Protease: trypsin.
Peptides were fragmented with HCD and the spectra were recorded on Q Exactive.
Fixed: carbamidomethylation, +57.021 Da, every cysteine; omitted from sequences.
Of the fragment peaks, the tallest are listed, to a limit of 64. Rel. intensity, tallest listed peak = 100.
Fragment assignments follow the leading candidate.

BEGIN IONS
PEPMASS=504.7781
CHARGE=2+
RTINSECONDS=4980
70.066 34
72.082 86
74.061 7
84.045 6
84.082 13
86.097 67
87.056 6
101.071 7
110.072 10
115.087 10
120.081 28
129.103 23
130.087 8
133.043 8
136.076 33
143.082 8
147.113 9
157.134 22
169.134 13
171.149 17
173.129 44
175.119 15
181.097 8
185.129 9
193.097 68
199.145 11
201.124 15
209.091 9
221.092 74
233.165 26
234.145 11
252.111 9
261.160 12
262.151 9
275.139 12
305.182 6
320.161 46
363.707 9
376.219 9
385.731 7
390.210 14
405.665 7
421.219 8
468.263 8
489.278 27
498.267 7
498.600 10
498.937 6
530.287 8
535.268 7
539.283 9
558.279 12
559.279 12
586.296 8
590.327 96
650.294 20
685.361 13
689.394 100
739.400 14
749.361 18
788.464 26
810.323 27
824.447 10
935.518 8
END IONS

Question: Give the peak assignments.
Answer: 175.119 -> y1+ +R; 262.151 -> y2+ +S; 390.210 -> y3+ +Q; 489.278 -> y4+ +V; 590.327 -> y5+ +T; 689.394 -> y6+ +V; 788.464 -> y7+ +V; 221.092 -> b2+ +GY; 320.161 -> b3+ +V; 385.731 -> y7-H2O++; 193.097 -> a2+; 171.149 -> VV-CO internal; 173.129 -> VT-CO internal; 199.145 -> VV internal; 201.124 -> VT internal; 72.082 -> immonium V; 74.061 -> immonium T; 84.045 -> immonium Q-NH3; 101.071 -> immonium Q; 136.076 -> immonium Y

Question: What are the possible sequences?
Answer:
* GYVVTVQSR (99%)